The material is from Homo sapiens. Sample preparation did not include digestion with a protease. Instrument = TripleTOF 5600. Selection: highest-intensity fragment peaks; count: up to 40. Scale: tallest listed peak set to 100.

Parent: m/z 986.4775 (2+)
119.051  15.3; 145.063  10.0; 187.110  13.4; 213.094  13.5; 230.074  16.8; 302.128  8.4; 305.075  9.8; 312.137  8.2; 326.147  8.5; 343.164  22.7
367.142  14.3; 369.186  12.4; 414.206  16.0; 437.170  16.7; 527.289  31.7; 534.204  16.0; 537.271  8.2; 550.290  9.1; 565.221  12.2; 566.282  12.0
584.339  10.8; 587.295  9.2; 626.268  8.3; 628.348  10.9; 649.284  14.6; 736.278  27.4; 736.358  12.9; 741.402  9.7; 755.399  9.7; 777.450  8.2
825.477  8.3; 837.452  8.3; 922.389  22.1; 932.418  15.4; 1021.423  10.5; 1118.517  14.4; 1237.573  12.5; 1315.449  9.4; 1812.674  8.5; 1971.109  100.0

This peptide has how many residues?
The peptide has 19 residues.

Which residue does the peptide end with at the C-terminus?
That is alanine (A).

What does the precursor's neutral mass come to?
1970.940 Da, i.e. (m/z − 1.00728) × 2.

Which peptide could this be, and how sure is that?
DNIAIIDVPVPSFSDSDPA
Probability correct: 0.90

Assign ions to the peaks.
- 187.110: y2
- 230.074: b2
- 326.147: b3-NH3
- 343.164: b3
- 414.206: b4
- 437.170: internal SFSD
- 527.289: b5
- 755.399: b7
- 837.452: b8-NH3
- 922.389: y9
- 1118.517: y11

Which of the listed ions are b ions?
b2, b3, b4, b5 and b7.

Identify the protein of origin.
Integral membrane protein 2A (ITM2A, O43736), residues 121 to 139.

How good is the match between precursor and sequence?
m/z calculated: 986.4809. Resulting error: -3.5 ppm.